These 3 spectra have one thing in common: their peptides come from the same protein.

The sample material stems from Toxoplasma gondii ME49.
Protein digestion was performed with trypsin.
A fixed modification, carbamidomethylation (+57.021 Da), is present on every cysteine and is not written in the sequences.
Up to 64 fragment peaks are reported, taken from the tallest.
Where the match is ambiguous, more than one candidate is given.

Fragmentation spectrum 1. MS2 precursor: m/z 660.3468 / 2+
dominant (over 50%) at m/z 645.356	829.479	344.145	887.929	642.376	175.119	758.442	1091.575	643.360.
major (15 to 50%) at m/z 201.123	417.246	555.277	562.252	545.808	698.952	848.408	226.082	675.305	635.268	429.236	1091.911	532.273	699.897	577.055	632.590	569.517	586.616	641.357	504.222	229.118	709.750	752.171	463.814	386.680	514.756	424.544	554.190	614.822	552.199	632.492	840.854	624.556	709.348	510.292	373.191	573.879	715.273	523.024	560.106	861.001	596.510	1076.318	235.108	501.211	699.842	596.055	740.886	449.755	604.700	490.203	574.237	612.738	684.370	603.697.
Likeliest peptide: DLDFAILDIER
Probability correct: 0.99
Fragment ions: y1 175.119, a2 201.123, b2 229.118, b3 344.145, y3 417.246, y4 532.273, b5 562.252, y5 645.356, y6 758.442, y7 829.479, y9 1091.575

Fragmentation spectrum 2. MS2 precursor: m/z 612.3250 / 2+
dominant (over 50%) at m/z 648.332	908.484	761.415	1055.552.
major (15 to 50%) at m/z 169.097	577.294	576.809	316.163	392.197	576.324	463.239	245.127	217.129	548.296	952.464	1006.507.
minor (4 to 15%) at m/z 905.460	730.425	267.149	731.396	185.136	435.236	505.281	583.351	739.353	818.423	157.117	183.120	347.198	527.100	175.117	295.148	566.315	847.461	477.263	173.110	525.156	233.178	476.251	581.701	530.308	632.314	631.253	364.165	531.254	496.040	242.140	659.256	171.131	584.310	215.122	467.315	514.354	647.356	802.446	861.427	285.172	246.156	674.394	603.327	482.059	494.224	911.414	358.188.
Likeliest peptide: APFFLATETAR
Probability correct: 0.99
Fragment ions: b2 169.097, y1 175.117, internal-PF 245.127, y2 246.156, b3 316.163, internal-PFF 392.197, a4 435.236, b4 463.239, y4 476.251, internal-PFFL 505.281, b5 576.324, y10^2 576.809, y5 577.294, b6 647.356, y6 648.332, y7 761.415, y8 908.484, y9 1055.552

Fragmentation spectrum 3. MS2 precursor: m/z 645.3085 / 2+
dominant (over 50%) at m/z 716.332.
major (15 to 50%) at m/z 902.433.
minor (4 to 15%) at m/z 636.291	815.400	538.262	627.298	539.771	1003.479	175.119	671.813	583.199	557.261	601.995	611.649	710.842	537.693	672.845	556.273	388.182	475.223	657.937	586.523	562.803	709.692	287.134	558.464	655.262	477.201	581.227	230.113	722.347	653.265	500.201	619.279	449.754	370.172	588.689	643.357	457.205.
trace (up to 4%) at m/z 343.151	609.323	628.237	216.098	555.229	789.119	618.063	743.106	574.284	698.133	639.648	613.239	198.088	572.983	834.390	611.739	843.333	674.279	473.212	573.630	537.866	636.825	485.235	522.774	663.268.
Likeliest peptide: ASQTSVPGSGQDR
Probability correct: 0.99
Fragment ions: y1 175.119, internal-SQ-H2O 198.088, internal-SQ 216.098, internal-QT 230.113, b3 287.134, b4-H2O 370.172, b4 388.182, b5-H2O 457.205, b6-H2O 556.273, b6-NH3 557.261, b6 574.284, y6 619.279, y7 716.332, y9 902.433, y10 1003.479

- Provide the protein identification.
  Myb family DNA-binding domain-containing protein (TGME49_321450, S8FBK3).